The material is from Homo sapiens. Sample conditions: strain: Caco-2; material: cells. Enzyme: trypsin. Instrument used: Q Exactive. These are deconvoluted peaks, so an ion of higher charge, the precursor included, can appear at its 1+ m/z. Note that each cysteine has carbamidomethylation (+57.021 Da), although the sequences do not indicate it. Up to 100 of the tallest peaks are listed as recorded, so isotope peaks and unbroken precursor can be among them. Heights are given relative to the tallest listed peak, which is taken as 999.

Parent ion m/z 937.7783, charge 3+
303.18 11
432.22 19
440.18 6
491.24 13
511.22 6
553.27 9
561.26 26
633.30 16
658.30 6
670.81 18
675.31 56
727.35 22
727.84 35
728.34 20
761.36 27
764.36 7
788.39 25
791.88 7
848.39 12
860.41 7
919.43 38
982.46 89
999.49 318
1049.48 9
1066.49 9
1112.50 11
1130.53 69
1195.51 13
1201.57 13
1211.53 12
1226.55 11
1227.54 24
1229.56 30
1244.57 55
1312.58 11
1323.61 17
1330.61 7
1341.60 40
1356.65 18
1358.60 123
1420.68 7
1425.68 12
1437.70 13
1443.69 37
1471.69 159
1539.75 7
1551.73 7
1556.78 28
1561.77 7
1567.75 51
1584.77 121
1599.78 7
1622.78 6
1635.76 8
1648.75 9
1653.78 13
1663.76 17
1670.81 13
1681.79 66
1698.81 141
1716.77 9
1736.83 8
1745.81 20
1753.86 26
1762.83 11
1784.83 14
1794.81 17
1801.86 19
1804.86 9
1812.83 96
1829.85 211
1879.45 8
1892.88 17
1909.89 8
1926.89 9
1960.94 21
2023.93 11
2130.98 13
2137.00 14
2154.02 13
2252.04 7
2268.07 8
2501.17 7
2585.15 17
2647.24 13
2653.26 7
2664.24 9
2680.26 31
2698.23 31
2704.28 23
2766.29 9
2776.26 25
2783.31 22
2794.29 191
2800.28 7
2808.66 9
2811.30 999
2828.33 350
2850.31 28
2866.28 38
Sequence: FNKDQQSAFYEILN(-17.03)MPNLNEEQR - very weak, 30%
Neutral mass: 2810.313 Da
Fragment assignments: 303.18 y2, 432.22 y3, 561.26 y4, 675.31 y5, 788.39 y6, 999.49 y8, 1130.53 y9, 1227.54 y10, 670.81 y11++, 727.35 y12++, 791.88 y13++, 1745.81 y14, 1892.88 y15, 982.46 y16++, 2664.24 y22, 633.30 b5, 761.36 b6, 848.39 b7, 919.43 b8, 1066.49 b9, 1229.56 b10, 1358.60 b11, 1471.69 b12, 1584.77 b13, 1681.79 b14, 1812.83 b15, 1909.89 b16, 2023.93 b17, 2137.00 b18, 491.24 y8-H2O++, 1112.50 y9-H2O, 1323.61 y11-NH3, 1049.48 b9-NH3, 1567.75 b13-NH3, 1663.76 b14-H2O, 1794.81 b15-H2O, 1201.57 a10, 1330.61 a11, 1443.69 a12, 1556.78 a13, 1653.78 a14, 1784.83 a15, 2811.30 p, 440.18 internal-FYE, 511.22 internal-AFYE, 553.27 internal-FYEI